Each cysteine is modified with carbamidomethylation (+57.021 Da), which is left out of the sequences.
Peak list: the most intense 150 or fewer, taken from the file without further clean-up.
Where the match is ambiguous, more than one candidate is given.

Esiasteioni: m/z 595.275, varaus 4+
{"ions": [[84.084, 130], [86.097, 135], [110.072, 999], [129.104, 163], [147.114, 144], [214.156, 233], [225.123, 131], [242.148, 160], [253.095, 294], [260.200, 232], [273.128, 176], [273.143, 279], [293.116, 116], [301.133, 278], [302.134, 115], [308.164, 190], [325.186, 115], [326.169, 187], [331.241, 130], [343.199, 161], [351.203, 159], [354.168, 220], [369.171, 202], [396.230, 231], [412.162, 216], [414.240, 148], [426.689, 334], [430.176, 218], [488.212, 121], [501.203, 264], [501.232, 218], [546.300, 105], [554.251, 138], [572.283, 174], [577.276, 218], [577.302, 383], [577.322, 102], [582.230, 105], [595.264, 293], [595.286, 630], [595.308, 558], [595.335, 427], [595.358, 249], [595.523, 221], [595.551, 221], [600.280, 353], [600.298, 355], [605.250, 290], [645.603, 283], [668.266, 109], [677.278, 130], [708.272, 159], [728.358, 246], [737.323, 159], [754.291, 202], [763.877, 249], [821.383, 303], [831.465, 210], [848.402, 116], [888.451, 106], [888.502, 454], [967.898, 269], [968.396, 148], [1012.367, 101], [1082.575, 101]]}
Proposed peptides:
1) HYEAVHDAGNDSGHGGESNLALK [99%]
Mods: none
Theoretical neutral mass: 2377.0683 Da
Explained intensity: 48%
Bond coverage: 16 of 22
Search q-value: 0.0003
Residues whose order the peaks leave open: H1-Y2, G9-D11, G16-N19
Identified fragments: 86.097 immonium L/I, 110.072 immonium H, 129.104 y1-H2O+, 147.114 y1+, 253.095 internal HD, 260.200 y2+, 293.116 internal YE, 301.133 b2+, 302.134 b2+ iso1, 331.241 y3+, 369.171 b6++, 412.162 b3-H2O+, 426.689 b7++, 430.176 b3+, 501.203 b4+, 600.280 b5+, 605.250 b11++, 645.603 b19+++, 668.266 b13-H2O++, 677.278 b13++, 728.358 y15++, 737.323 b6+, 763.877 y16++, 821.383 y17++, 831.465 y8+, 888.502 y9+, 967.898 b19++, 968.396 b19++ iso1, 1082.575 y11+

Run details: The sample originates from Homo sapiens. enzyme=trypsin. Note that the instrument was TripleTOF 5600.